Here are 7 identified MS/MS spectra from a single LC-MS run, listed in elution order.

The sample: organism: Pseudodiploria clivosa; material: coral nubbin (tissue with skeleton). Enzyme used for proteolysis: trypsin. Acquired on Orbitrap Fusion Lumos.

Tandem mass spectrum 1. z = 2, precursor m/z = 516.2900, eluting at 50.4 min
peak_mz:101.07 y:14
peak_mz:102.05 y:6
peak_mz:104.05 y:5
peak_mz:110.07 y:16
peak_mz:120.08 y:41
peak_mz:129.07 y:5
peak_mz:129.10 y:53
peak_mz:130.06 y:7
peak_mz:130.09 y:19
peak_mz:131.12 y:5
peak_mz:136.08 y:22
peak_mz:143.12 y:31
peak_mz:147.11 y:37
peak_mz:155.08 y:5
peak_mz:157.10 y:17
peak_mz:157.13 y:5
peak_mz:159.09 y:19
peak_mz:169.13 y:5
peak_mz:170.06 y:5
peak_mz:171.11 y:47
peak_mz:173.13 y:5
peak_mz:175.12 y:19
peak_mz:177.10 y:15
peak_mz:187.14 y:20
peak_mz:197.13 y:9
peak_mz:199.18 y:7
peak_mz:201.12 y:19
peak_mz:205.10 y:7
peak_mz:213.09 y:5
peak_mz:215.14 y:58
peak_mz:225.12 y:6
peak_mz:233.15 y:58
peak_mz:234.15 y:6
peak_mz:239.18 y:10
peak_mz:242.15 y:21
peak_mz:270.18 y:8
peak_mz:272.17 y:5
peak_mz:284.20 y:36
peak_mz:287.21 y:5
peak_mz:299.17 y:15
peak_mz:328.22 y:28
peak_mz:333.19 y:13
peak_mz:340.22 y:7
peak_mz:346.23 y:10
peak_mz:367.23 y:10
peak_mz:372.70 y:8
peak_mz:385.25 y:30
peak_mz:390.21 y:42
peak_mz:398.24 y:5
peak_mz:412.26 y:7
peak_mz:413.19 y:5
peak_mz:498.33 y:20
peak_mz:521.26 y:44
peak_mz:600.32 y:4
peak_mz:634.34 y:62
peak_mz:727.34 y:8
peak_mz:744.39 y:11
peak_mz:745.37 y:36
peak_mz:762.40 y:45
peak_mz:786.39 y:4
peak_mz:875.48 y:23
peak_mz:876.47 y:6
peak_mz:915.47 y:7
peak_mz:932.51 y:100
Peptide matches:
* VGLQLMGWK [0.99]
Interpreted peaks: y1 (147.11) | y2 (333.19) | y3 (390.21) | y4 (521.26) | y5 (634.34) | y6 (762.40) | y7 (875.48) | y8 (932.51) | b2 (157.10) | b3 (270.18) | b4 (398.24) | y1-NH3 (130.09) | y6-NH3 (745.37) | y8-NH3 (915.47) | a2 (129.10) | GL-CO internal (143.12) | GL internal (171.11) | LQ internal (242.15) | GLQ internal (299.17) | GLQL internal (412.26) | imm. Q (101.07) | imm. M (104.05) | imm. W (159.09)

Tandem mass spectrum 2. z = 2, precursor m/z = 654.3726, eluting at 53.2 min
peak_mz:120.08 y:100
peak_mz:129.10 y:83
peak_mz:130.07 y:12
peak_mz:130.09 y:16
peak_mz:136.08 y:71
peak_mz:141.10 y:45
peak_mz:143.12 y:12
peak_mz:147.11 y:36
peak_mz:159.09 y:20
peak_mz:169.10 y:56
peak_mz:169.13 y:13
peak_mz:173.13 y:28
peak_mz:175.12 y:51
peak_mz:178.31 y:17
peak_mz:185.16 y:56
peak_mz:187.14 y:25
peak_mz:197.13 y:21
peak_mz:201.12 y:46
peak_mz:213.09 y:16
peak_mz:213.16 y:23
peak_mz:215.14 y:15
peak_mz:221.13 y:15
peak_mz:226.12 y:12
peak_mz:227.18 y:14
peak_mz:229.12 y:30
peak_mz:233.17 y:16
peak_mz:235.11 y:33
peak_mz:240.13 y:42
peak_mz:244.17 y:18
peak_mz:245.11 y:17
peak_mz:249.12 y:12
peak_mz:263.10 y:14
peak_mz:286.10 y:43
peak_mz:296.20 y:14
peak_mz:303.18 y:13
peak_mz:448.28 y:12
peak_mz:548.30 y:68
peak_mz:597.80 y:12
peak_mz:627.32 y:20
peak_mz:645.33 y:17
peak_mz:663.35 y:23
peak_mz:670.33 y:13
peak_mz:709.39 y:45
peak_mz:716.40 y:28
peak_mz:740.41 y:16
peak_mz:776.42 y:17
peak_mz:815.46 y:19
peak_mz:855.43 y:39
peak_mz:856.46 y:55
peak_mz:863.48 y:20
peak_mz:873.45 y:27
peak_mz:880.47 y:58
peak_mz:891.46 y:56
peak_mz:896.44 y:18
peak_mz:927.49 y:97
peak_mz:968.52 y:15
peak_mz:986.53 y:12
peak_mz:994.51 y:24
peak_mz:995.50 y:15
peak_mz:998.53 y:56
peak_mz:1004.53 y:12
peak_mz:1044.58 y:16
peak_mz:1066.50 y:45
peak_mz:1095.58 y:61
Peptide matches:
* VLPAAFGGFTSLK [0.99]
Interpreted peaks: y1 (147.11) | y4 (448.28) | y7 (709.39) | y8 (856.46) | y9 (927.49) | y10 (998.53) | y11 (1095.58) | y11(2+) (548.30) | b2 (213.16) | y1-H2O (129.10) | y1-NH3 (130.09) | a2 (185.16) | PAA internal (240.13) | imm. F (120.08)

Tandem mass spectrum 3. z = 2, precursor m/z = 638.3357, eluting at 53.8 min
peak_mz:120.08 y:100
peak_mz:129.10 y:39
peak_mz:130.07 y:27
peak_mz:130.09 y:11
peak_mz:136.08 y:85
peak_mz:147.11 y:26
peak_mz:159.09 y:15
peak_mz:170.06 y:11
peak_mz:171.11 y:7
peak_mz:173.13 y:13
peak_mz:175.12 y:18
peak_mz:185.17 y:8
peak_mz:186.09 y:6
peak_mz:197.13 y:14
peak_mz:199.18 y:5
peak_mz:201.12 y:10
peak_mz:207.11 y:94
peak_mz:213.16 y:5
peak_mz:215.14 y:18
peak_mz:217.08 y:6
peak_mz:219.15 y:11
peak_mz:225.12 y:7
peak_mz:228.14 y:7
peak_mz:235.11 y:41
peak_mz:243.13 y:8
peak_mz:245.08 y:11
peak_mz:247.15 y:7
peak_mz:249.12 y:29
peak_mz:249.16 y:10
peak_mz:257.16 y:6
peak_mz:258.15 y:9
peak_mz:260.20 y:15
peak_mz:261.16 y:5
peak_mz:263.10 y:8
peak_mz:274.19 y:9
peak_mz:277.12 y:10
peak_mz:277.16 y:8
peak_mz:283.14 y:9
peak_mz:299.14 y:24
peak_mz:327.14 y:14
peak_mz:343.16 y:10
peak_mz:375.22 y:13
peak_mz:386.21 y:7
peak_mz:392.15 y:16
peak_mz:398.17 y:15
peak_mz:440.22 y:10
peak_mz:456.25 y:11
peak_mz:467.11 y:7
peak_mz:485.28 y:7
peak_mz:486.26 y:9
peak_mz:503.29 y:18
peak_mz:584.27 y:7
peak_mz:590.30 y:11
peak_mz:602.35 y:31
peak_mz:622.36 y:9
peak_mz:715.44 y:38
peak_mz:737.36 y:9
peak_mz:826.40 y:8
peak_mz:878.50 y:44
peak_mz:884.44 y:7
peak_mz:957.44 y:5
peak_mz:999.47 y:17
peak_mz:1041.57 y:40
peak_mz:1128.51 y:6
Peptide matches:
* SFYYLVQDLK [0.99]
Interpreted peaks: y1 (147.11) | y2 (260.20) | y3 (375.22) | y4 (503.29) | y5 (602.35) | y6 (715.44) | y7 (878.50) | y8 (1041.57) | b2 (235.11) | b3 (398.17) | y1-H2O (129.10) | y1-NH3 (130.09) | y4-H2O (485.28) | y4-NH3 (486.26) | a2 (207.11) | LV-CO internal (185.17) | LV internal (213.16) | VQ internal (228.14) | YL-CO internal (249.16) | YL internal (277.16) | YY-CO internal (299.14) | YY internal (327.14) | VQD internal (343.16) | YYL internal (440.22) | LVQD internal (456.25) | imm. F (120.08) | imm. Y (136.08)

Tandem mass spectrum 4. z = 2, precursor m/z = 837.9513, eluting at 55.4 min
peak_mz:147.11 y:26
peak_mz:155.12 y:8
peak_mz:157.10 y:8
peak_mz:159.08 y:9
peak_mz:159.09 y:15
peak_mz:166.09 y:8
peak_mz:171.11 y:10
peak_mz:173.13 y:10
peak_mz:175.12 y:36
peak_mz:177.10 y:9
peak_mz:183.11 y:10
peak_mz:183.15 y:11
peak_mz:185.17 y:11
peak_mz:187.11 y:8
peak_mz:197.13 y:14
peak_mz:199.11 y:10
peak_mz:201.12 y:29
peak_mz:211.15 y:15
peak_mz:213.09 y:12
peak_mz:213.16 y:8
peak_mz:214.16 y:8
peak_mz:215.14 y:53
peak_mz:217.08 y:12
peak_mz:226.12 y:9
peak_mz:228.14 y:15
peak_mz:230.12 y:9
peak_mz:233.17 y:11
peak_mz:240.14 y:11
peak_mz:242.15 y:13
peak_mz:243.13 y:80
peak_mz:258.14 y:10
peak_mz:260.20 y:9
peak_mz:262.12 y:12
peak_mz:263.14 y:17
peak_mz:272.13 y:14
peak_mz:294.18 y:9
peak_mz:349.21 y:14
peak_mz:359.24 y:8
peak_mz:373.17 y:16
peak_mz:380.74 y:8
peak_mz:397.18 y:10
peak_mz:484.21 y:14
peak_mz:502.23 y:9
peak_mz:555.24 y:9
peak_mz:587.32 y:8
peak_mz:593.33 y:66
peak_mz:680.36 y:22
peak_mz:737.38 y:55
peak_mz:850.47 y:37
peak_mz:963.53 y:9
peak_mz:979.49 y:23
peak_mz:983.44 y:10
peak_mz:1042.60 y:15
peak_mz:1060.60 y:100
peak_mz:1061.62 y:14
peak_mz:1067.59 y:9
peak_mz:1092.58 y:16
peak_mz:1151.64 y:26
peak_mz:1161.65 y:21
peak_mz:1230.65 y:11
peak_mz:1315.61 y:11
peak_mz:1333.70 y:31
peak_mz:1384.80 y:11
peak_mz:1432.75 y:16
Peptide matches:
* IEVGDTPLLGSPFTTK [0.99]
Interpreted peaks: y1 (147.11) | y3 (349.21) | y5 (593.33) | y6 (680.36) | y7 (737.38) | y8 (850.47) | y10 (1060.60) | y11 (1161.65) | y13 (1333.70) | b2 (243.13) | y10-H2O (1042.60) | a2 (215.14) | VG internal (157.10) | LG internal (171.11) | PL-CO internal (183.15) | TP internal (199.11) | PL internal (211.15) | DT internal (217.08) | VGD internal (272.13) | VGDT internal (373.17)

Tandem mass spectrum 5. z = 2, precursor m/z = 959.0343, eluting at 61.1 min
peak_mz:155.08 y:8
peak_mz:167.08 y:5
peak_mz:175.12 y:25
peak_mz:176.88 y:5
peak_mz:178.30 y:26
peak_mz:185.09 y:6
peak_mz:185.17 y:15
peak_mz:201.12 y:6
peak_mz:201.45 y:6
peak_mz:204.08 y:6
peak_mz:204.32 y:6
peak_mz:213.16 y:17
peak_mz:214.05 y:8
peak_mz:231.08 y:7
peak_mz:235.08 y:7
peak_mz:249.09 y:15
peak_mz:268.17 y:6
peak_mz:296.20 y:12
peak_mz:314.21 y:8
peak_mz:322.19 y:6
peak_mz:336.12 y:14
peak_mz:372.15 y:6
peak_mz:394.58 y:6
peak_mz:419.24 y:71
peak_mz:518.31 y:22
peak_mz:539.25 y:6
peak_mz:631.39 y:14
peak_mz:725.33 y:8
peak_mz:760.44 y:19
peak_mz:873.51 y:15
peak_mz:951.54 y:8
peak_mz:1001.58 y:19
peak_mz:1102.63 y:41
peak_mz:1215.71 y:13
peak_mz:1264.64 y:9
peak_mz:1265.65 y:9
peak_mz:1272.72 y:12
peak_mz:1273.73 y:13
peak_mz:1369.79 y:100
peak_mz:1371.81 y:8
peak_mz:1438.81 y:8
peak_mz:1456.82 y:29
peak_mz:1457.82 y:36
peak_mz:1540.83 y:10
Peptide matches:
* VLTM(+15.99)SPGLTQLEIVPFR [0.99]
Interpreted peaks: y1 (175.12) | y2 (322.19) | y3 (419.24) | y4 (518.31) | y5 (631.39) | y6 (760.44) | y8 (1001.58) | y9 (1102.63) | y10 (1215.71) | y12 (1369.79) | y13 (1456.82) | b2 (213.16) | b3 (314.21) | y13-H2O (1438.81) | b3-H2O (296.20) | a2 (185.17) | PG internal (155.08) | SP-H2O internal (167.08) | SP internal (185.09) | TM(+15.99)-H2O internal (231.08) | M(+15.99)S internal (235.08) | TM(+15.99) internal (249.09) | PGL internal (268.17) | TM(+15.99)S internal (336.12) | y13+i (1457.82)

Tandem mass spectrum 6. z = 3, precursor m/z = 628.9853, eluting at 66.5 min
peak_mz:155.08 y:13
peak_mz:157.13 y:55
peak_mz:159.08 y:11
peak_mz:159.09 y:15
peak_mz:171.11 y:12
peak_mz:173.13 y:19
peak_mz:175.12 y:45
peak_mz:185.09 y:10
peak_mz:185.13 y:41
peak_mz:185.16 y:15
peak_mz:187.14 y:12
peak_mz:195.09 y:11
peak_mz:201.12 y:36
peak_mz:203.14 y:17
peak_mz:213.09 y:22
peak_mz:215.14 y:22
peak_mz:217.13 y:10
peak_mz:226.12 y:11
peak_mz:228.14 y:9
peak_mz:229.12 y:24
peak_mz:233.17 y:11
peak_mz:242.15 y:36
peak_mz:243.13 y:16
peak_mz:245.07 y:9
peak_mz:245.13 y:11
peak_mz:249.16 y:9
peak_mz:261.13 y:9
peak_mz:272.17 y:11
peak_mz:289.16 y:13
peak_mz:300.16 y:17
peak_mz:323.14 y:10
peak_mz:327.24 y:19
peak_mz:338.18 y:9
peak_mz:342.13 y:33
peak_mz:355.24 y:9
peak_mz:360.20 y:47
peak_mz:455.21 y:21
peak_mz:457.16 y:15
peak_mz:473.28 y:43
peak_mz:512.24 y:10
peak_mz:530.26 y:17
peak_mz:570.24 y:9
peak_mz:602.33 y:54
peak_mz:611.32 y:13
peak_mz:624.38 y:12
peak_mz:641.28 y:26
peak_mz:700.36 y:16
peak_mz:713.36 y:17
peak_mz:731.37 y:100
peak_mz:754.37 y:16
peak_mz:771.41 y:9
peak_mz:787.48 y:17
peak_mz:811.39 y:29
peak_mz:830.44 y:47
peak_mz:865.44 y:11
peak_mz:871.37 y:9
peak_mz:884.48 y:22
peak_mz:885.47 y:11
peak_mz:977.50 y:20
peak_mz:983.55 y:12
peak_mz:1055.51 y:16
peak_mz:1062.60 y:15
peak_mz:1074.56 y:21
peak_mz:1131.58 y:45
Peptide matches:
* ALDPDEIGPFVEELANR [0.99]
Interpreted peaks: y1 (175.12) | y2 (289.16) | y3 (360.20) | y4 (473.28) | y5 (602.33) | y6 (731.37) | y7 (830.44) | y8 (977.50) | y9 (1074.56) | y10 (1131.58) | b2 (185.13) | b3 (300.16) | b5 (512.24) | b6 (641.28) | b7 (754.37) | b8 (811.39) | b10 (1055.51) | y6-H2O (713.36) | a2 (157.13) | GP internal (155.08) | IG internal (171.11) | DP-CO internal (185.09) | LD-CO internal (201.12) | DP internal (213.09) | EI-CO internal (215.14) | PF-CO internal (217.13) | LD internal (229.12) | EI internal (243.13) | DE internal (245.07) | PF internal (245.13) | PDE internal (342.13) | PDEI internal (455.21) | DPDE internal (457.16)

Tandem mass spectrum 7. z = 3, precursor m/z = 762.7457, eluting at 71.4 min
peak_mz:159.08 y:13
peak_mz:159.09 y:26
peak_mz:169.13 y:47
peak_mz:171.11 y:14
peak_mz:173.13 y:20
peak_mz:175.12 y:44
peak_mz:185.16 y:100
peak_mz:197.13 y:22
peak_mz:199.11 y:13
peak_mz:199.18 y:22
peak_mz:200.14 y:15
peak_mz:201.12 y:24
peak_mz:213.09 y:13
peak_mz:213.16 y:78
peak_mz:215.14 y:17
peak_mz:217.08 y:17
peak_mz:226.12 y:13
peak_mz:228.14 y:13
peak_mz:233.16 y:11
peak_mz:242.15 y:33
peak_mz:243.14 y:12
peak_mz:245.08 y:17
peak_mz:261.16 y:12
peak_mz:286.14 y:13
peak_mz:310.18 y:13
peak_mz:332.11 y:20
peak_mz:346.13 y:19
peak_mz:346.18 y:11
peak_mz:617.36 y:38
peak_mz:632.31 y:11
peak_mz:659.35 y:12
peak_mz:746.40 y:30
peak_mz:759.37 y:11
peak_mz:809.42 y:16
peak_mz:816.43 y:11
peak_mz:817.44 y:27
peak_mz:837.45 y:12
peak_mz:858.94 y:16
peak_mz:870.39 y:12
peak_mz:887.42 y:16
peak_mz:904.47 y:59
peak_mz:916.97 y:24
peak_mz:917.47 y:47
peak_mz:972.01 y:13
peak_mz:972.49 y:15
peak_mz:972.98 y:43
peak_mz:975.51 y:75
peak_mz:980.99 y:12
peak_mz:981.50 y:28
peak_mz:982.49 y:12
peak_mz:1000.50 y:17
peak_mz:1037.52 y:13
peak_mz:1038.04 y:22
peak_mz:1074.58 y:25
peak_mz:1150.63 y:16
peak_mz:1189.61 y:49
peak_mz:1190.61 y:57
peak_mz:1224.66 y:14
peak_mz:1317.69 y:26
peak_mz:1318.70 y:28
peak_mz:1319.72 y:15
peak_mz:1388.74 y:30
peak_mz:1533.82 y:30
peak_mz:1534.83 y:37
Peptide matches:
* VLIQSDELAKDVASAESLLER [0.99]
Interpreted peaks: y1 (175.12) | y5 (617.36) | y6 (746.40) | y7 (817.44) | y8 (904.47) | y9 (975.51) | y10 (1074.58) | y11 (1189.61) | y12 (1317.69) | y12(2+) (659.35) | y13 (1388.74) | y17(2+) (916.97) | y18(2+) (980.99) | y19(2+) (1037.52) | b2 (213.16) | y18-NH3(2+) (972.49) | a2 (185.16) | AS internal (159.08) | VA internal (171.11) | SL-CO internal (173.13) | AK internal (200.14) | SL internal (201.12) | EL-CO internal (215.14) | ES internal (217.08) | IQ internal (242.15) | EL internal (243.14) | DE internal (245.08) | DVA internal (286.14) | SDE internal (332.11) | y17(2+)+i (917.47) | y11+i (1190.61) | y12+i (1318.70)